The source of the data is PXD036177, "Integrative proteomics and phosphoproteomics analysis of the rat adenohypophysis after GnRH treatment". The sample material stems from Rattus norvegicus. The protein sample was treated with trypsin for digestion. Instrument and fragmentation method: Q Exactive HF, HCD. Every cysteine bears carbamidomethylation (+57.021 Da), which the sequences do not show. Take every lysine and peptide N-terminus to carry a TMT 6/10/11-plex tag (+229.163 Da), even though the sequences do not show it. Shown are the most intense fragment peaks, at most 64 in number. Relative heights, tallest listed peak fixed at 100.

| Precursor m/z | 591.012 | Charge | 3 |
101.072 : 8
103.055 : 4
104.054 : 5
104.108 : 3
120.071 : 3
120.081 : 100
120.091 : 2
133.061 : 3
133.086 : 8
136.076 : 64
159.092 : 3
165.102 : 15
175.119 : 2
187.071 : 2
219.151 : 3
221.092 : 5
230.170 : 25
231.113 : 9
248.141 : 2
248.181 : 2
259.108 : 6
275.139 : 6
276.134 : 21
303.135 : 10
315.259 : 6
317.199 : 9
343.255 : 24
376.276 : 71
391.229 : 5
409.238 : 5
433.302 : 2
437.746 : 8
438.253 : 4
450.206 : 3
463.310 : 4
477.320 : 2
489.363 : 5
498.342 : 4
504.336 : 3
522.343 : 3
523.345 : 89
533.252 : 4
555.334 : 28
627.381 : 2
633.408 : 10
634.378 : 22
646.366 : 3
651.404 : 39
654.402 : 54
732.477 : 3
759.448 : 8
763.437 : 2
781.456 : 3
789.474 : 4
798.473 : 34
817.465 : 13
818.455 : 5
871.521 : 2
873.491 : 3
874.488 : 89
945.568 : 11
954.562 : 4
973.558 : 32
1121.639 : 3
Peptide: LPDVYGVFQFK (99%)
Modifications: only the fixed ones | Elemental formula: C81[13C]8H133N15[15N]2O20 | Share of listed intensity explained: 80% | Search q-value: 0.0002 | Measured neutral mass: 1770.014 Da | Order not shown by the fragments: P2-D3
Labelled peaks: 376.276 y1; 523.345 y2; 651.404 y3; 798.473 y4; 954.562 y6; 343.255 b1; 555.334 b3; 654.402 b4; 817.465 b5; 874.488 b6; 973.558 b7; 634.378 y3-NH3; 391.229 y4-NH3 2+; 315.259 a1; 789.474 a5; 945.568 a7; 221.092 int YG; 248.141 int FQ-CO; 276.134 int FQ; 101.072 immonium Q; 120.081 immonium F; 136.076 immonium Y; 230.170 whole tag